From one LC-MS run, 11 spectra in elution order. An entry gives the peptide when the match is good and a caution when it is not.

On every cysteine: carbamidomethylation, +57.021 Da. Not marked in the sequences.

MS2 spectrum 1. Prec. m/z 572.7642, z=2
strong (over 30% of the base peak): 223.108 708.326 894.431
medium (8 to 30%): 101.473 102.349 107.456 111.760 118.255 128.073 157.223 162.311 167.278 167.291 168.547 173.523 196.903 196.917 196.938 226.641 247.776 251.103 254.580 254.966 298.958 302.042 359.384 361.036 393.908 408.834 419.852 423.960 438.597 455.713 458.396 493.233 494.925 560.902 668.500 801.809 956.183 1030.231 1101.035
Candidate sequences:
#1 SYSVGASGSSSR | low
Peak assignments: 493.233 is y5, 708.326 is y8, 894.431 is y10, 251.103 is b2, 223.108 is a2

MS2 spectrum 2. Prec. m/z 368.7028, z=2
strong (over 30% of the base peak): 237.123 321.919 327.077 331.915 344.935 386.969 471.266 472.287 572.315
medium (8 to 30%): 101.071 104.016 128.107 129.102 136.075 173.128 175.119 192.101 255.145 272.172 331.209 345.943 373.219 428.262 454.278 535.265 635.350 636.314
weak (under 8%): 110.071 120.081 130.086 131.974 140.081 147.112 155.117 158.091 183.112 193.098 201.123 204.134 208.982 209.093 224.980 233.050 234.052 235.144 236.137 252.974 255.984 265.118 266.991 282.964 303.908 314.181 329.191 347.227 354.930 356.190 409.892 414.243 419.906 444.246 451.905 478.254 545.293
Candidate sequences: no peptide assigned

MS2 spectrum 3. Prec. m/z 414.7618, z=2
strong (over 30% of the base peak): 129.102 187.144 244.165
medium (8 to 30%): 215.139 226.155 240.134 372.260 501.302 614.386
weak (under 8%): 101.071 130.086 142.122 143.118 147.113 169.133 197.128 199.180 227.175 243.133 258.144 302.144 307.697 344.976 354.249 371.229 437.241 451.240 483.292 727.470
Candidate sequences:
#1 TLLEKPK | high
Calculated mass: 827.5117 Da
Precursor error: -3.1 ppm
Peak assignments: 147.113 is y1, 244.165 is y2, 372.260 is y3, 501.302 is y4, 614.386 is y5, 307.697 is y5 2+, 727.470 is y6, 215.139 is b2, 129.102 is y1-H2O, 130.086 is y1-NH3, 226.155 is y2-H2O, 354.249 is y3-H2O, 483.292 is y4-H2O, 197.128 is b2-H2O, 187.144 is a2, 199.180 is int(LL-CO), 227.175 is int(LL), 240.134 is int(EK-H2O), 243.133 is int(LE), 258.144 is int(EK), 371.229 is int(LEK)

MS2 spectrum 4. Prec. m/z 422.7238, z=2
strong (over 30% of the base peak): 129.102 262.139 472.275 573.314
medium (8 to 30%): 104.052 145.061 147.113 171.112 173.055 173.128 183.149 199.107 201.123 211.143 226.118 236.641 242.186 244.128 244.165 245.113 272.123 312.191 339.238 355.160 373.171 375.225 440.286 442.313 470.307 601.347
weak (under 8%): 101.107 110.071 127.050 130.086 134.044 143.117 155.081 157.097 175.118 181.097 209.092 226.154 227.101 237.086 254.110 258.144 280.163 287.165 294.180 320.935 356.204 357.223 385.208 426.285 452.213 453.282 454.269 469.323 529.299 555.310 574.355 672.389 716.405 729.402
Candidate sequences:
#1 GDTVPLDK | low
#2 GDTPVLDK | very low
Peak assignments (best match): 147.113 is y1, 262.139 is y2, 375.225 is y3, 472.275 is y4, 236.641 is y4 2+, 672.389 is y6, 173.055 is b2, 373.171 is b4, 129.102 is y1-H2O, 130.086 is y1-NH3, 244.128 is y2-H2O, 245.113 is y2-NH3, 454.269 is y4-H2O, 385.208 is y7-H2O 2+, 355.160 is b4-H2O, 452.213 is b5-H2O, 145.061 is a2, 101.107 is K immonium

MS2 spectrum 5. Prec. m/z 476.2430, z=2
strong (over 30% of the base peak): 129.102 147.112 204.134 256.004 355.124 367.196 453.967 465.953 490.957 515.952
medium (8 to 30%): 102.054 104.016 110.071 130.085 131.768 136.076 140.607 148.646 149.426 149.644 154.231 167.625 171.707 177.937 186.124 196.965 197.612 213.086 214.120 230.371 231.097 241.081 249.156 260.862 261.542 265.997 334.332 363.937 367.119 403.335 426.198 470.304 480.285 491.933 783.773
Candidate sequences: not identified

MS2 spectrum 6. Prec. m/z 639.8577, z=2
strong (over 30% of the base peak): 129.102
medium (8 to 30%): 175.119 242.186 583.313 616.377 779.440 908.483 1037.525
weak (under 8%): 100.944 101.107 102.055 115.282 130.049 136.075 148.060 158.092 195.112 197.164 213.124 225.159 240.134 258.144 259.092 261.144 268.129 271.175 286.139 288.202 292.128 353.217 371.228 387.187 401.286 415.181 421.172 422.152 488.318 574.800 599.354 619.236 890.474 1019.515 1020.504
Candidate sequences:
#1 LKEEYQSLIR | high
Calculated mass: 1277.6980 Da
Precursor error: +2.3 ppm
Peak assignments: 175.119 is y1, 288.202 is y2, 401.286 is y3, 488.318 is y4, 616.377 is y5, 779.440 is y6, 908.483 is y7, 1037.525 is y8, 583.313 is y9 2+, 242.186 is b2, 371.228 is b3, 158.092 is y1-NH3, 271.175 is y2-NH3, 599.354 is y5-NH3, 890.474 is y7-H2O, 1019.515 is y8-H2O, 1020.504 is y8-NH3, 574.800 is y9-NH3 2+, 225.159 is b2-NH3, 353.217 is b3-H2O, 240.134 is int(KE-H2O), 258.144 is int(KE), 259.092 is int(EE), 292.128 is int(YQ), 387.187 is int(KEE), 421.172 is int(EYQ), 422.152 is int(EEY), 101.107 is K immonium, 102.055 is E immonium, 136.075 is Y immonium

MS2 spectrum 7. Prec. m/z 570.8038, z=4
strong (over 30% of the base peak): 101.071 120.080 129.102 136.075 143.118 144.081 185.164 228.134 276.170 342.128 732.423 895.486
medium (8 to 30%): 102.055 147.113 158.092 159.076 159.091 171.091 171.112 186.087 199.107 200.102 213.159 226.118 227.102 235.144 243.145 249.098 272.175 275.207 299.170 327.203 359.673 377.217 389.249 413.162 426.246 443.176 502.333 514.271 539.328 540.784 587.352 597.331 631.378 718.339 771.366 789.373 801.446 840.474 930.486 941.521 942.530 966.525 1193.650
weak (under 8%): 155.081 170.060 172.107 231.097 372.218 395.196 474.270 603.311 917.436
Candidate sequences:
#1 FKTPEDAQAVINAYTEINKK | high
Calculated mass: 2279.1798 Da
Precursor error: +2.8 ppm
Peak assignments: 147.113 is y1, 275.207 is y2, 389.249 is y3, 502.333 is y4, 631.378 is y5, 732.423 is y6, 895.486 is y7, 299.170 is y7 3+, 966.525 is y8, 540.784 is y9 2+, 1193.650 is y10, 597.331 is y10 2+, 276.170 is b2, 377.217 is b3, 474.270 is b4, 603.311 is b5, 718.339 is b6, 359.673 is b6 2+, 789.373 is b7, 395.196 is b7 2+, 917.436 is b8, 129.102 is y1-H2O, 771.366 is b7-H2O, 143.118 is int(AV-CO), 158.092 is int(NA-CO), 171.112 is int(AV), 172.107 is int(AQ-CO), 185.164 is int(VI-CO), 186.087 is int(NA), 199.107 is int(TP), 200.102 is int(AQ), 213.159 is int(VI), 227.102 is int(PE), 228.134 is int(IN), 231.097 is int(TE), 243.145 is int(NK), 327.203 is int(KTP), 342.128 is int(PED), 443.176 is int(TPED), 101.071 is Q immonium, 102.055 is E immonium, 120.080 is F immonium, 136.075 is Y immonium

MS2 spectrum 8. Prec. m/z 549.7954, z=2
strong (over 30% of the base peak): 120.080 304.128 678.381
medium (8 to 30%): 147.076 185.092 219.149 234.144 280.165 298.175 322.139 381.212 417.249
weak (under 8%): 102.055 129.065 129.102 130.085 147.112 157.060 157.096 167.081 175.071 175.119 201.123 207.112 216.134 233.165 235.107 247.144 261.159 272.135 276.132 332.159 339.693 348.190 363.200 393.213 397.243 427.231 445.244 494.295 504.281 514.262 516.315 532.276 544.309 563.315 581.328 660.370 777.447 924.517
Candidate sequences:
#1 SSFVPSLFSK | high
Calculated mass: 1097.5757 Da
Precursor error: +0.5 ppm
Peak assignments: 147.112 is y1, 234.144 is y2, 381.212 is y3, 494.295 is y4, 581.328 is y5, 678.381 is y6, 339.693 is y6 2+, 777.447 is y7, 924.517 is y8, 175.071 is b2, 322.139 is b3, 129.102 is y1-H2O, 130.085 is y1-NH3, 216.134 is y2-H2O, 363.200 is y3-H2O, 563.315 is y5-H2O, 660.370 is y6-H2O, 157.060 is b2-H2O, 304.128 is b3-H2O, 147.076 is a2, 157.096 is int(PS-CO), 167.081 is int(PS-H2O), 185.092 is int(PS), 201.123 is int(SL), 207.112 is int(SF-CO), 219.149 is int(FV-CO), 233.165 is int(LF-CO), 235.107 is int(SF), 247.144 is int(FV), 261.159 is int(LF), 280.165 is int(PSL-H2O), 298.175 is int(PSL), 348.190 is int(SLF), 397.243 is int(VPSL), 445.244 is int(PSLF), 532.276 is int(PSLFS), 120.080 is F immonium

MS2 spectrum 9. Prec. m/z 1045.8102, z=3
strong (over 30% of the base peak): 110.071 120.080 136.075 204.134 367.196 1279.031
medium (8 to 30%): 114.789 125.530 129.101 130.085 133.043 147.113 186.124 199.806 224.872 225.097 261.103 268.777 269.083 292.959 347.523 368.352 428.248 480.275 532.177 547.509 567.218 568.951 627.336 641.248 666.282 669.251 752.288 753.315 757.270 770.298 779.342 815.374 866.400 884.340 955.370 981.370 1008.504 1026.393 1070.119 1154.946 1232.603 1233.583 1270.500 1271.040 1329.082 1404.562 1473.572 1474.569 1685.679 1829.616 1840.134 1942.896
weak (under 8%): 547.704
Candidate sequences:
#1 ASEEDHTNAACFACILLSHGEENVIYGK | fairly high
Calculated mass: 3134.4073 Da
Precursor error: +0.5 ppm
Peak assignments: 147.113 is y1, 204.134 is y2, 367.196 is y3, 480.275 is y4, 1008.504 is y9, 1232.603 is y11, 669.251 is b6, 770.298 is b7, 884.340 is b8, 955.370 is b9, 1026.393 is b10, 1404.562 is b13, 1279.031 is b23 2+, 129.101 is y1-H2O, 130.085 is y1-NH3, 186.124 is y2-H2O, 752.288 is b7-H2O, 641.248 is a6, 225.097 is int(SH), 110.071 is H immonium, 120.080 is F immonium, 133.043 is C(cam) immonium, 136.075 is Y immonium

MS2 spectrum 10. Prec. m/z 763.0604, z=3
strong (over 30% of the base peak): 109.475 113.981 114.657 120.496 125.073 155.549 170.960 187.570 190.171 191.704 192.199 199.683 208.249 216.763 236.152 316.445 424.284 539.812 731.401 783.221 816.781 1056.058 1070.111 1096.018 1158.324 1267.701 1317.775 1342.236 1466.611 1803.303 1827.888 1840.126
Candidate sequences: no peptide assigned

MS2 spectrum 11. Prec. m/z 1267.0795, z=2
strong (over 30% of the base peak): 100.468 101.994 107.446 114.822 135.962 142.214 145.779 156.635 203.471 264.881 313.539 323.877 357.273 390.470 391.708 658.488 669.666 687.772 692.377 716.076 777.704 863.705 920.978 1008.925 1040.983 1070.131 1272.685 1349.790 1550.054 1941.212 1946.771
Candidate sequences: unknown

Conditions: This sample is of Homo sapiens origin. The peptides result from digestion with trypsin. For these measurements the instrument was LTQ Orbitrap Velos and fragmentation was done by HCD.